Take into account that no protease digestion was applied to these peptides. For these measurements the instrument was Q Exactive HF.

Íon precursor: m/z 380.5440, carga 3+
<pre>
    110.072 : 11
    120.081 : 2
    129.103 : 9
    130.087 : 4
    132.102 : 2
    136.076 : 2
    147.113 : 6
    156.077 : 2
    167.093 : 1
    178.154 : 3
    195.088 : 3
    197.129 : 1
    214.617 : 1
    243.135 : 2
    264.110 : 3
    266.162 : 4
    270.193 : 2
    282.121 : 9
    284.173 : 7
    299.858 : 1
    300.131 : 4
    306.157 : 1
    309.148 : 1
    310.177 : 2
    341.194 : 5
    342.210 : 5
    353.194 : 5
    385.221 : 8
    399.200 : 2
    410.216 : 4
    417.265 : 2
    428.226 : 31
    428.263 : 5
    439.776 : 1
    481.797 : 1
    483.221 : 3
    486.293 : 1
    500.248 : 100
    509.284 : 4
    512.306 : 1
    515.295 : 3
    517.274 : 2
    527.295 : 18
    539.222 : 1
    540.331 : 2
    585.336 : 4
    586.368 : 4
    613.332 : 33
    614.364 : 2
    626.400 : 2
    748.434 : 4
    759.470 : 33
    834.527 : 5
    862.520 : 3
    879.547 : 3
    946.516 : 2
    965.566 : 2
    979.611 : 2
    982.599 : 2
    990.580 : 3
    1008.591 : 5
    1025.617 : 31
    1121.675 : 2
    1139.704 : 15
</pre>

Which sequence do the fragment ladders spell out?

The precursor is at m/z 380.5440, its charge is 3+, and its neutral mass is 1138.610 Da.

For the y series, read from the C-terminus and start from water plus a proton (19.018):
y1 147.113: +128.095 = K
y2 284.173: +137.060 = H
y3 341.194: +57.021 = G
y4 428.226: +87.032 = S
y5 527.295: +99.069 = V
Intact peptide (MH+) less the final y ion: 612.32 = an unresolved gap

b ions, from the N-terminus, starting at a proton (1.007):
b2 270.193: +269.186 = perhaps L/I + R (order unknown)
b3 385.221: +115.028 = D
b4 500.248: +115.027 = D
b5 613.332: +113.084 = L/I

So far the sequence reads [269.186 Da]DDLVSGHK, with masses in place of the unread parts. I and L are not distinguished.

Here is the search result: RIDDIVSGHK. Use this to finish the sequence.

RI accounts for the 269.186 gap (calc. 269.185).
Peptide mass: 1138.609 Da (calculated).

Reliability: confident, 99%
Identified fragments: Imm-H (110.072); y1-H2O+ (129.103); y1-NH3+ (130.087); y1+ (147.113); int. GH-CO (167.093); int. GH (195.088); y4++ (214.617); int. SGH-H2O (264.110); y2-H2O+ (266.162); b2+ (270.193); int. SGH (282.121); y2+ (284.173); y3+ (341.194); b3+ (385.221); y4-H2O+ (410.216); y4+ (428.226); b4-NH3+ (483.221); b4+ (500.248); y5-H2O+ (509.284); y5+ (527.295); a5+ (585.336); b5+ (613.332)